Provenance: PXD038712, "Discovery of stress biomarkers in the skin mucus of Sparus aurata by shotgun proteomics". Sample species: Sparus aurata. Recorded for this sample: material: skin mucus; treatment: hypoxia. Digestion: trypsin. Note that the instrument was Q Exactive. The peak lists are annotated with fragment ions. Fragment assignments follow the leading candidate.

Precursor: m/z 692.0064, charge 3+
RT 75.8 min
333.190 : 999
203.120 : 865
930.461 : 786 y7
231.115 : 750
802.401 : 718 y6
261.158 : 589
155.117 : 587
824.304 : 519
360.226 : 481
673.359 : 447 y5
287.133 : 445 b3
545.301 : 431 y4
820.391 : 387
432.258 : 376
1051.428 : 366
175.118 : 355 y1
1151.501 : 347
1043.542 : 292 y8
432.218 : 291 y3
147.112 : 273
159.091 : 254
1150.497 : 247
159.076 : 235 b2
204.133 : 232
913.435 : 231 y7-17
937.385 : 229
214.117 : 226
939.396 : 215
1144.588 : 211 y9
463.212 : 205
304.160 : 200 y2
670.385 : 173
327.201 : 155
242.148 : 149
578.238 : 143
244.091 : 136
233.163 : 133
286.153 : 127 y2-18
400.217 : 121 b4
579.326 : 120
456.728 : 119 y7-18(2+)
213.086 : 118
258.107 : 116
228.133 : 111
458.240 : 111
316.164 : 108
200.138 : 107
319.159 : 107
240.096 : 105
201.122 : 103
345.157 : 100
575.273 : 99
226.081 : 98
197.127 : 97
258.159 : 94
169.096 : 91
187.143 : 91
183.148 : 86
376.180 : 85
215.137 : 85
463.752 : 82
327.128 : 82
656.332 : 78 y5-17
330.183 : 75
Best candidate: SAQLGTENETLQEQLQER
Match confidence: confident
Runners-up: -
Explained intensity: 31%
Protein's organism: Sparus aurata
Precursor neutral mass: 2072.997 Da